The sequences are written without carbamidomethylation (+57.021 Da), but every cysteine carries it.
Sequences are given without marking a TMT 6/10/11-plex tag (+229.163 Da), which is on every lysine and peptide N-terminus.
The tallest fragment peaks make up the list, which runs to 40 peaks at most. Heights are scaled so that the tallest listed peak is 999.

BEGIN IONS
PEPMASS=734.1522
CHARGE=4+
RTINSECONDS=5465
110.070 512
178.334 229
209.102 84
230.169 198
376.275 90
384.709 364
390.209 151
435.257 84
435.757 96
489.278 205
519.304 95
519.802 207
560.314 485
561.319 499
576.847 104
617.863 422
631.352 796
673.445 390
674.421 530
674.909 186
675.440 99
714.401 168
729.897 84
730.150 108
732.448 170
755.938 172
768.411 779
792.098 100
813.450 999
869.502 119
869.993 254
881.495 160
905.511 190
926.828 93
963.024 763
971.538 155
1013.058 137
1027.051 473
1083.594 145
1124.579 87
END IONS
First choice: SGENFKLLYDLADQLHAAVGASR (99%)
Modified residues: only the fixed ones; Monoisotopic mass: 2932.5813 Da; Intensity explained: 73%; Bond coverage: 13 of 22; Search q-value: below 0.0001; From protein: Electron transfer flavoprotein subunit alpha, mitochondrial (ETFA, P13804); Residues: 227-249; Organism: Homo sapiens; Observed mass: 2932.580 Da; Residues the ladder does not order: S1-K6, L8-Y9, G20-R23
Peak assignments: 390.209 -> y4; 489.278 -> y5; 560.314 -> y6; 631.352 -> y7; 768.411 -> y8; 384.709 -> y8^2; 881.495 -> y9; 1124.579 -> y11; 561.319 -> b6^2; 617.863 -> b7^2; 755.938 -> b9^2; 813.450 -> b10^2; 869.993 -> b11^2; 905.511 -> b12^2; 963.024 -> b13^2; 1027.051 -> b14^2; 1083.594 -> b15^2; 792.098 -> b17^3; 729.897 -> precursor-NH3^4; 209.102 -> int. HA; 110.070 -> imm(H); 230.169 -> whole tag; 730.150 -> precursor-NH3^4 iso1

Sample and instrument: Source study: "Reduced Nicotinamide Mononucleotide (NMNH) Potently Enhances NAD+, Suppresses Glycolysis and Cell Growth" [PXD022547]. Organism of origin: Homo sapiens. The protease here was trypsin. Acquired on Orbitrap Fusion Lumos with HCD.